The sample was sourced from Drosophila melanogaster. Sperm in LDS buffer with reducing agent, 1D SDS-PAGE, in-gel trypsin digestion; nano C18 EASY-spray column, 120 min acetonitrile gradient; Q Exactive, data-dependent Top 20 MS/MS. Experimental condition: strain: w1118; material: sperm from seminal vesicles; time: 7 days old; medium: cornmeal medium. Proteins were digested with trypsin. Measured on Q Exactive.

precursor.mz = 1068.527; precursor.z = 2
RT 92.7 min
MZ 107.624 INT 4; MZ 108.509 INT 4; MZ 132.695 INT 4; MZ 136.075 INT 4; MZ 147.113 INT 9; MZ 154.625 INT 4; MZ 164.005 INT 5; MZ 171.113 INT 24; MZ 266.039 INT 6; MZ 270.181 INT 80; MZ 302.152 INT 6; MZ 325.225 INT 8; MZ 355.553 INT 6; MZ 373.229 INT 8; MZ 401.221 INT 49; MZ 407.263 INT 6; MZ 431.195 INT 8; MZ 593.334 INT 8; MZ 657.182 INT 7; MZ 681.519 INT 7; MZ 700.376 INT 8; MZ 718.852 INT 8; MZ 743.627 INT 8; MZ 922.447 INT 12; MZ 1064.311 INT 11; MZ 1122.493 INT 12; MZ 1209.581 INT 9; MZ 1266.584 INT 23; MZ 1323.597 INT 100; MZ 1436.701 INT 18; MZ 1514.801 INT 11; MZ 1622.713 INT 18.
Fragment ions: 147.113 [y1], 407.263 [y3], 593.334 [y5], 922.447 [y8], 1209.581 [y11], 1266.584 [y12], 1323.597 [y13], 1436.701 [y14], 718.852 [y14^2], 171.113 [b2], 270.181 [b3], 401.221 [b4], 700.376 [b7], 373.229 [a4], 302.152 [internal-MIG], 431.195 [internal-MIGE]
Sequence: GIVMIGEIGGSAEEEAADFLK
ID confidence: 0.99
Lower-ranked matches: none
PTMs: none
Bond coverage: 11 of 20
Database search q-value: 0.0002
Neutral mass: 2135.039 Da
Order not fixed by the main ion series: G1-I2, I5-E7, S11-E13, E14-A16, A17-D18, F19-L20